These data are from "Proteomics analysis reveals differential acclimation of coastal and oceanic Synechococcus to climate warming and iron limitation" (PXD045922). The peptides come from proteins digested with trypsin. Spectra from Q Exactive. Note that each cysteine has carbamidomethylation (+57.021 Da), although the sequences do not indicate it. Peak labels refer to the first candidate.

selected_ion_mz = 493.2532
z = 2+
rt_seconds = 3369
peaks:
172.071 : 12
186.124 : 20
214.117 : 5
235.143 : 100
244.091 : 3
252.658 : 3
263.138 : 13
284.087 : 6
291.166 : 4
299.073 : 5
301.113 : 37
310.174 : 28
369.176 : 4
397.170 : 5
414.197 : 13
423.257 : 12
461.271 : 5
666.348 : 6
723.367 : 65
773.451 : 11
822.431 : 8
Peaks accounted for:
- 235.143: a2
- 723.367: y6
- 301.113: int GNE
- 310.174: y2
- 414.197: int GNEL
- 263.138: b2
- 423.257: y3
- 172.071: int GN
- 822.431: y7
- 666.348: y5
- 244.091: int NE
Best hit: YVGNELYK 99%
Error: +0.2 ppm
Backbone bonds with an ion: 5 of 7
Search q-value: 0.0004
Order not shown by the fragments: N4-E5, Y7-K8